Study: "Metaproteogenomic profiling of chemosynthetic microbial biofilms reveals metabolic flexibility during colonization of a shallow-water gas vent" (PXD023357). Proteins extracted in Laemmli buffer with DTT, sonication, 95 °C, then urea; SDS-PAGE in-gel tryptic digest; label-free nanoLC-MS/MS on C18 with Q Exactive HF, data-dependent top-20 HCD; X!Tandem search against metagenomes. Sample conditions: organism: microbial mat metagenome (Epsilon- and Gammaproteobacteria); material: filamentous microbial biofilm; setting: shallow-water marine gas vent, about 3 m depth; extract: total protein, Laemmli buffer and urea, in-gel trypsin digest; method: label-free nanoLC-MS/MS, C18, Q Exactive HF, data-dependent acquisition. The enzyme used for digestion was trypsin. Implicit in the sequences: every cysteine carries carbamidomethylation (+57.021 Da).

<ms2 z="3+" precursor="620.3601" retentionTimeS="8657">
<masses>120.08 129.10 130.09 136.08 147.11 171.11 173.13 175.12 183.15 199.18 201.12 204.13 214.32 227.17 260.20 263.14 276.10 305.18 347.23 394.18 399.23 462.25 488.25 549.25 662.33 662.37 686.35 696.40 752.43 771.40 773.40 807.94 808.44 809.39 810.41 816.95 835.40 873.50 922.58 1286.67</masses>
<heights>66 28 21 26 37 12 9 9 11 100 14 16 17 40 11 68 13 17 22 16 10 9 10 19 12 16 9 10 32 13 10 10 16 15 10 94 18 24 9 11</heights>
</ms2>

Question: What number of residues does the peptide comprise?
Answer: 16 residues in total.

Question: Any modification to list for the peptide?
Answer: The answer is no.

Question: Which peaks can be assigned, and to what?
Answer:
immonium F: 120.08
y1-H2O: 129.10
y1-NH3: 130.09
y1: 147.11
int SL-CO: 173.13
a2: 199.18
int SL: 201.12
b2: 227.17
y2: 260.20
y3: 347.23
int ELR: 399.23
y4: 462.25
y6: 662.37
y13++: 752.43
y7-NH3: 773.40
y14-H2O++: 807.94
y14-NH3++: 808.44
y14++: 816.95
y15++: 873.50
b8: 922.58

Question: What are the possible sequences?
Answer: LIELRPSLFQSLDSLK
Chance of being right: 99%
Also possible: none in contention

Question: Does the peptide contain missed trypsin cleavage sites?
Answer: None.

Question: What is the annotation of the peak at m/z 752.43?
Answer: The m/z 752.43 peak is y13++, meaning the last 13 residues (LRPSLFQSLDSLK), charge 2+.

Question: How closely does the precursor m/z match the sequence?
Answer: m/z calculated: 620.3594. Resulting error: +1.1 ppm.